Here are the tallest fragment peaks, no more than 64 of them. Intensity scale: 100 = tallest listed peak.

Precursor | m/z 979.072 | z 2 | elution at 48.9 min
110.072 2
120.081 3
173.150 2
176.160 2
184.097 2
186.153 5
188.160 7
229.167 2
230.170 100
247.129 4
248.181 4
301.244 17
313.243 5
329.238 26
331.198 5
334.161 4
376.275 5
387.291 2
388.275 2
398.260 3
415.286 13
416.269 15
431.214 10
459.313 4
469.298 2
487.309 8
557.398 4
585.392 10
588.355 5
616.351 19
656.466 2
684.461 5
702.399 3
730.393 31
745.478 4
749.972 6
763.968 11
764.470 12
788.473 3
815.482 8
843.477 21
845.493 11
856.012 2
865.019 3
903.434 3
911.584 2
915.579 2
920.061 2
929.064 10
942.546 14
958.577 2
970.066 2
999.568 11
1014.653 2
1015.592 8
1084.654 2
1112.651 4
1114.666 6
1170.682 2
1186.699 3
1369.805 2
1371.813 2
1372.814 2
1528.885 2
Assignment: (tmt)-VSAENIVGIGK(succ)PSK(tmt)
Probability correct: 90%
Could also be: none close
Modified residues: a TMT 6/10/11-plex tag on the N-terminus, succinylation on K11 and a TMT 6/10/11-plex tag on K14 | Chemical formula: C81[13C]8H151N19[15N]2O27 | Calculated monoisotopic mass: 1956.1297 Da | Matched intensity: 67% | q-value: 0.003 | From protein: Titin (Ttn, A2ASS6) | Protein's organism: Mus musculus | Stretches of unproven order: K11-S13
Peak labels:
110.072 2 ?
120.081 3 ?
173.150 2 ?
176.160 2 ?
184.097 2 ?
186.153 5 ?
188.160 7 ?
229.167 2 ?
230.170 100 cleaved tag
247.129 4 ?
248.181 4 ?
301.244 17 a1
313.243 5 ?
329.238 26 b1
331.198 5 ?
334.161 4 ?
376.275 5 y1
387.291 2 ?
388.275 2 a2
398.260 3 b2-H2O
415.286 13 ?
416.269 15 b2
431.214 10 ?
459.313 4 a3
469.298 2 b3-H2O
487.309 8 b3
557.398 4 ?
585.392 10 ?
588.355 5 a4
616.351 19 b4
656.466 2 ?
684.461 5 ?
702.399 3 a5
730.393 31 b5
745.478 4 ?
749.972 6 ?
763.968 11 ?
764.470 12 ?
788.473 3 y4
815.482 8 a6
843.477 21 b6
845.493 11 y5
856.012 2 ?
865.019 3 ?
903.434 3 ?
911.584 2 ?
915.579 2 ?
920.061 2 ?
929.064 10 ?
942.546 14 b7
958.577 2 y6
970.066 2 prec-H2O(2+)
999.568 11 b8
1014.653 2 ?
1015.592 8 y7
1084.654 2 a9
1112.651 4 b9
1114.666 6 y8
1170.682 2 ?
1186.699 3 ?
1369.805 2 ?
1371.813 2 ?
1372.814 2 ?
1528.885 2 ?

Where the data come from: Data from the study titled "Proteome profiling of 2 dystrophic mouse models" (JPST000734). The sample comes from Mus musculus. Experimental condition: strain: C57BL/6 background; material: tibialis anterior muscle; health: mixed: healthy and Duchenne muscular dystrophy models; multiplexed genotypes: wild type, mdx, mdx52 (3 mice each); fraction: IEF fraction 52. Proteins were subjected to digestion with trypsin. Peptides were fragmented with HCD and the spectra were recorded on Q Exactive.